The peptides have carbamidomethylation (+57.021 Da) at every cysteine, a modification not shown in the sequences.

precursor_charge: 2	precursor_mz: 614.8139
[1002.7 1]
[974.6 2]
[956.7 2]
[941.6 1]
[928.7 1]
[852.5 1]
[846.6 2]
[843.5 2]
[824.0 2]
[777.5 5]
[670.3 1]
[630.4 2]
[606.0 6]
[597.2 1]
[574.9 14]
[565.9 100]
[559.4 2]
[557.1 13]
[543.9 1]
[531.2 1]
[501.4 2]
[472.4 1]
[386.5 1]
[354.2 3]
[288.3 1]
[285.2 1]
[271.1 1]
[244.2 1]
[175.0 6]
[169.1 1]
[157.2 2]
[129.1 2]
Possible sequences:
- RGAS(ph)YLVQVR: high
Monoisotopic mass: 1227.6125 Da
Share of listed intensity explained: 71%
Observed mass: 1227.613 Da
Residues whose order the peaks leave open: R1-S4, Y5-V9
Matched peaks: 565.9 = precursor-H3PO4²⁺; 606.0 = precursor-H2O²⁺; 175.0 = y1; 777.5 = y6; 354.2 = b4-H3PO4; 974.6 = y9-H3PO4; 956.7 = b9-H3PO4; 846.6 = y7-H3PO4; 157.2 = y1-H2O; 630.4 = b6-H3PO4

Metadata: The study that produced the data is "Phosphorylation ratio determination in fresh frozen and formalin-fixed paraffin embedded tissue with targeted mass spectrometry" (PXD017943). Species sampled: Homo sapiens. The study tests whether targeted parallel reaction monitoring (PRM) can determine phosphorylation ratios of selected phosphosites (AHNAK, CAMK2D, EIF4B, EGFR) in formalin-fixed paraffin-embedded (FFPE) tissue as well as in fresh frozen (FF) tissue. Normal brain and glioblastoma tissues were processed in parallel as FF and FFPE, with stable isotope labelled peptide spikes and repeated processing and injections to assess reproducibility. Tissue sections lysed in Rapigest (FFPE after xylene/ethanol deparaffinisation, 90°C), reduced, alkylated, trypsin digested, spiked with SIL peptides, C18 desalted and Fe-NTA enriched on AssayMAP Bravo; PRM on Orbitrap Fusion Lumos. Sample conditions: material: fresh frozen brain tissue; clinical group: glioblastoma multiforme. The peptides were measured on Orbitrap Fusion Lumos. Expect fragment mass errors of up to 0.5 m/z.